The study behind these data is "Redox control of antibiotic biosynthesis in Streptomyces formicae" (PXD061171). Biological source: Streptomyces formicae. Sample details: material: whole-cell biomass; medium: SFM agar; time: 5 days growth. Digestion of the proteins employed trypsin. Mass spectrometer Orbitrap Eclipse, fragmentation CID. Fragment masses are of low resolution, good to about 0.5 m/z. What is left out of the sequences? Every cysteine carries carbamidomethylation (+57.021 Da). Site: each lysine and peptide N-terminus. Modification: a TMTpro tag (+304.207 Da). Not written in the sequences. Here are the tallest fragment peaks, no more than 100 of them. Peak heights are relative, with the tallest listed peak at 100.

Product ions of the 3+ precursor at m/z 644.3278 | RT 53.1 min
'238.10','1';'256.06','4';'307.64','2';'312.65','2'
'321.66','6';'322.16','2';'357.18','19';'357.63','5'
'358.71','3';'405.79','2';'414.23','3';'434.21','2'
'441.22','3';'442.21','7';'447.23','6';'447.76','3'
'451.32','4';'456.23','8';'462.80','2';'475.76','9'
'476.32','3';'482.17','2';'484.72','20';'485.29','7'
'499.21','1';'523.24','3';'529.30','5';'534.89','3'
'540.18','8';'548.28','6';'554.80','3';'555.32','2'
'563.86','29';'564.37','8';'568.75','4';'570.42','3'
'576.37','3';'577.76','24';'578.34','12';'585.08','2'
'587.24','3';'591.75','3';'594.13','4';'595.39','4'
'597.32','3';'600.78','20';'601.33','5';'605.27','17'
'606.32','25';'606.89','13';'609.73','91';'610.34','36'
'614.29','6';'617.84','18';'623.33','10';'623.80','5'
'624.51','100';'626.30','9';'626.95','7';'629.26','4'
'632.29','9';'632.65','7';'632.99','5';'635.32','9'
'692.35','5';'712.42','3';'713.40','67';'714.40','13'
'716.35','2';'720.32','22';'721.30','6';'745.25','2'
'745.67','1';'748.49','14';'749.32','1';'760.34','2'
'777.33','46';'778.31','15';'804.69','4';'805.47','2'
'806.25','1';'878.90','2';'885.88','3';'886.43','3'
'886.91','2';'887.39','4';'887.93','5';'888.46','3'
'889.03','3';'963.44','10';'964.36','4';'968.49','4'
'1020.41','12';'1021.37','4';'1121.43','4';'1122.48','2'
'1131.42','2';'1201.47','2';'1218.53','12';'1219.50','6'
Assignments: 434.21 y4, 548.28 y6 +GG, 605.27 y7 +G, 720.32 y8 +D, 777.33 y9 +G, 963.44 y10 +W, 482.17 y10^2, 1020.41 y11 +G, 1121.43 y12 +T, 1218.53 y13 +P, 609.73 y13^2, 442.21 b1 +H, 529.30 b2 +S, 321.66 b3^2 +L, 713.40 b4 +A, 357.18 b4^2, 456.23 b6^2 +PT, 968.49 b7 +G, 484.72 b7^2, 577.76 b8^2 +W, 606.32 b9^2 +G, 692.35 b11^2 +DG, 587.24 y7-18, 600.78 y13-18^2, 414.23 a1, 714.40 b4 13C, 721.30 y8 13C, 778.31 y9 13C, 964.36 y10 13C, 1021.37 y11 13C, 1122.48 y12 13C, 1219.50 y13 13C
Best hit: HSLAPTGWGDGGGGTTR
Assignment confidence: confident, 99%
Mods: only the fixed ones
Chemical formula: C76[13C]7H128N24[15N]2O27
Theoretical neutral mass: 1929.9618 Da
Error: -0.1 ppm
Explained intensity: 52%
Bonds covered: 12 of 16
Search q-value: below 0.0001